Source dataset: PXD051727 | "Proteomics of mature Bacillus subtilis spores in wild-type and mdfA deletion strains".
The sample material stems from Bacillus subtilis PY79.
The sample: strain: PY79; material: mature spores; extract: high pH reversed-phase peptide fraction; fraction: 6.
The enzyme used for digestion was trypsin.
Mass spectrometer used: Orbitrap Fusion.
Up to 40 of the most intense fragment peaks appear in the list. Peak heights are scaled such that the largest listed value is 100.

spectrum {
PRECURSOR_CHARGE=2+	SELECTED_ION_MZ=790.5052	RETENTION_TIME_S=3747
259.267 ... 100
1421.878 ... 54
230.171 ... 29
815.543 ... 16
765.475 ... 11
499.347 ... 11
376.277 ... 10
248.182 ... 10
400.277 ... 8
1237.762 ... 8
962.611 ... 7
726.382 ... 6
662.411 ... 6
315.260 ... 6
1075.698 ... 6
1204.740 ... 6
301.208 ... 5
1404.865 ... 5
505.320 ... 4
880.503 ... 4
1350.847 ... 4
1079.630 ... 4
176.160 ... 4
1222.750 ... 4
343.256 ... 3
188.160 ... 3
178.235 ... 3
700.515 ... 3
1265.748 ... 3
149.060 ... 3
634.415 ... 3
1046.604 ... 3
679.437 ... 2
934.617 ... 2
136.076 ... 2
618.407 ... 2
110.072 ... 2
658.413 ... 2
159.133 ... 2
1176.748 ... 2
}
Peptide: (+229.16)-IK(+229.16)DFIEK(+229.16)
ID confidence: 99%
Elemental formula: C66[13C]12H129N12[15N]3O18; Calculated mass: 1578.9954 Da; Error: +0.3 ppm; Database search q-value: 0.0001; Protein: Methionine-binding lipoprotein MetQ (metQ, O32167); Position in protein: 257-263; Neutral mass: 1578.996 Da
Labelled peaks: 230.171 cleaved tag; 315.260 a1; 343.256 b1; 376.277 y1; 505.320 y2; 618.407 y3; 700.515 b2; 765.475 y4; 815.543 b3; 880.503 y5; 934.617 a4; 962.611 b4; 1075.698 b5; 1176.748 a6; 1204.740 b6; 1237.762 y6